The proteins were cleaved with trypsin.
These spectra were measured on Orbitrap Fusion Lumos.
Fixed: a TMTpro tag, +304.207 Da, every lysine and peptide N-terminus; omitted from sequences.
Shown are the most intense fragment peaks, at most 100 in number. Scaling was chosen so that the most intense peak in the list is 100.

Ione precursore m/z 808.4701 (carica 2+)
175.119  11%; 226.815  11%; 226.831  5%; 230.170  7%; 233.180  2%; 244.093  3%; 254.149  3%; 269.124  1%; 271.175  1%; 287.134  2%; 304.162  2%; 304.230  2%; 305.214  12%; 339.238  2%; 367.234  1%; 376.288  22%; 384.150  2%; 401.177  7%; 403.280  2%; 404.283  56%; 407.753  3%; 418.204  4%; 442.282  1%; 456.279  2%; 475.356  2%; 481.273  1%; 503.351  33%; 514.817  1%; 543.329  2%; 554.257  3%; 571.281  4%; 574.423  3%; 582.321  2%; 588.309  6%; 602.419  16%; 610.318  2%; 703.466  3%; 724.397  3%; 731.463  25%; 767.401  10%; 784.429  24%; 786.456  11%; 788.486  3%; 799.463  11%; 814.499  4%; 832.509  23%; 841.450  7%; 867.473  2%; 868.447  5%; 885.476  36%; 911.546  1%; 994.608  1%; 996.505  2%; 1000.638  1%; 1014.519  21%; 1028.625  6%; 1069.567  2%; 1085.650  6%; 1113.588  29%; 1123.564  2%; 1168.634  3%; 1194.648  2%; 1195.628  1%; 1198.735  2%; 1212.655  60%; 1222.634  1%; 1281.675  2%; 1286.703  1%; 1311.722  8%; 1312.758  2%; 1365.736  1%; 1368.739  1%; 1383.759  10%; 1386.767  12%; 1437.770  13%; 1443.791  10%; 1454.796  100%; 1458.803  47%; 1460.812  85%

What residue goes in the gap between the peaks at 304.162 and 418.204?
A residue mass of 114.043, that of asparagine (N), matches the observed gap of 114.042.

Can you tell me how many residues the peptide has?
12 residues in total.

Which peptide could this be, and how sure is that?
VVVETPVGLNER
Posterior probability: 99%

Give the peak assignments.
175.12  y1
304.16  y2
418.20  y3
588.31  y5
784.43  y7
885.48  y8
1014.52  y9
1113.59  y10
1212.66  y11
404.28  b1
503.35  b2
602.42  b3
731.46  b4
832.51  b5
1028.63  b7
1085.65  b8
1198.74  b9
287.13  y2-NH3
401.18  y3-NH3
571.28  y5-NH3
767.40  y7-NH3
867.47  y8-H2O
868.45  y8-NH3
996.51  y9-H2O
1194.65  y11-H2O
1195.63  y11-NH3
814.50  b5-H2O
911.55  b6-H2O
376.29  a1
475.36  a2
574.42  a3
703.47  a4
1000.64  a7
799.46  p-H2O++
244.09  NE internal
254.15  PVG internal
367.23  PVGL internal
481.27  PVGLN internal
610.32  PVGLNE internal
305.21  tag ion

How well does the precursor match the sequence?
The calculated m/z comes out at 808.4706, for an error of -0.6 ppm.